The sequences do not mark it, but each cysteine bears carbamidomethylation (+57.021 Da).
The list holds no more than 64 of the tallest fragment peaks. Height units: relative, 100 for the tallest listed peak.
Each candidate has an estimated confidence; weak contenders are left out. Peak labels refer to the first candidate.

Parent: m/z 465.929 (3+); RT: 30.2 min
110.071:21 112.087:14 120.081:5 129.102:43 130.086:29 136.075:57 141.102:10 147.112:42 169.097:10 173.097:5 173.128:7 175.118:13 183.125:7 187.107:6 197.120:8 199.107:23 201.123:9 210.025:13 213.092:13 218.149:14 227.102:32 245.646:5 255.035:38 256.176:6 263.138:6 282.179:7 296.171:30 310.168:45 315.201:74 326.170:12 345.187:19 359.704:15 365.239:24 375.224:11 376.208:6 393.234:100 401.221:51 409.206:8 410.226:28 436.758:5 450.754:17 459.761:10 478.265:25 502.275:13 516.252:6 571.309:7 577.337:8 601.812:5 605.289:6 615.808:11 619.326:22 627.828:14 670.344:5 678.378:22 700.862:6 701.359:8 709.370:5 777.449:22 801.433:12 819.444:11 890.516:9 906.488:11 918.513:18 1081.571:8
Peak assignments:
- y1 +K, 147.112
- y2 +A, 218.149
- y3 +P, 315.201
- y4 +Y, 478.265
- y5 +V, 577.337
- y6 +T, 678.378
- y7 +V, 777.449
- y8 +E, 906.488
- y9^2 +P, 502.275
- b2 +RV, 256.176
- b3 +H, 393.234
- b3^2, 197.120
- b4^2 +P, 245.646
- b5 +E, 619.326
- b5^2, 310.168
- b6^2 +V, 359.704
- b7 +T, 819.444
- b7^2, 410.226
- b8 +V, 918.513
- b8^2, 459.761
- b9 +Y, 1081.571
- y1-18, 129.102
- y1-17, 130.086
- y2-17, 201.123
- b2-17^2, 120.081
- b3-18, 375.224
- b3-17, 376.208
- b7-18, 801.433
- b7-18^2, 401.221
- b8-18^2, 450.754
- a3, 365.239
- a8, 890.516
- int PA-28, 141.102
- int PA, 169.097
- int PE-28, 199.107
- int PE, 227.102
- int VY, 263.138
- int PEV, 326.170
- imm. H, 110.071
- imm. R-17, 112.087
- imm. Y, 136.075
Top candidate: RVHPEVTVYPAK (99%)
Modifications: none | Theoretical neutral mass: 1394.7670 Da | Share of listed intensity explained: 79% | Neutral mass: 1394.765 Da | Residues whose order the peaks leave open: R1-V2

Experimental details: Sample species: Homo sapiens. The sample: material: lung tissue; clinical group: adjacent non-malignant lung tissue; method: nanoLC-MS/MS, Q Exactive Plus, data-dependent, label-free. Peptides were fragmented with HCD.